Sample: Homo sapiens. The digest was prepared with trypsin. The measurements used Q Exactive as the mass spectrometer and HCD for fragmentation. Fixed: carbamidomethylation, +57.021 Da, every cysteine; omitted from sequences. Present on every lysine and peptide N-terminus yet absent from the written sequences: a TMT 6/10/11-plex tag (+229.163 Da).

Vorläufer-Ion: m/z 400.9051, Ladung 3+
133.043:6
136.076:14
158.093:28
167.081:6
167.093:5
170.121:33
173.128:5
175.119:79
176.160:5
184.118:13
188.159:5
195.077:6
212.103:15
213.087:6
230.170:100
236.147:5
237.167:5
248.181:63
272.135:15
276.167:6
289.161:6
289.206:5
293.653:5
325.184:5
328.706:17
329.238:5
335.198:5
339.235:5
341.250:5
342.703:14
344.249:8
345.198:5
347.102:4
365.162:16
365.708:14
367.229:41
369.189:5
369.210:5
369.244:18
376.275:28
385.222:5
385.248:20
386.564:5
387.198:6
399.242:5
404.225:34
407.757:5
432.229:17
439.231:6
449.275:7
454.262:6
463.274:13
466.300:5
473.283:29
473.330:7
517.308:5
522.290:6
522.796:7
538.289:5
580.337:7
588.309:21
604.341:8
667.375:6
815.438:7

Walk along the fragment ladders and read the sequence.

The 3+ precursor at m/z 400.9051 corresponds to a neutral mass of 1199.693 Da.

We read the y series from the C-terminus, starting from water plus a proton (19.018):
y1 175.119: +156.101 = R
y2 276.167: +101.048 = T
y3 404.225: +128.058 = Q
y4 517.308: +113.083 = L/I
y5 604.341: +87.033 = S
y7 815.438: +211.097 = a gap that fits N + P (order open)
Difference between MH+ and the last y ion: 385.26 = R with the terminal +229.16

These steps get as far as R[211.097]SLQTR, leaving the gaps open. L = Leu or Ile.

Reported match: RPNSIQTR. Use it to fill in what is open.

211.097 = PN (calculated 211.096)
Total: 1199.694 Da calculated, 1199.693 Da from the precursor.

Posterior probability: 0.99
Ions assigned:
mz,ion
230.170,intact tag
175.119,y1
404.225,y3
158.093,y1-NH3
342.703,b4++
463.274,b6++
604.341,y5
580.337,b3-NH3
815.438,y7
276.167,y2
387.198,y3-NH3
667.375,b4-NH3
466.300,b2-NH3
399.242,b5++
517.308,y4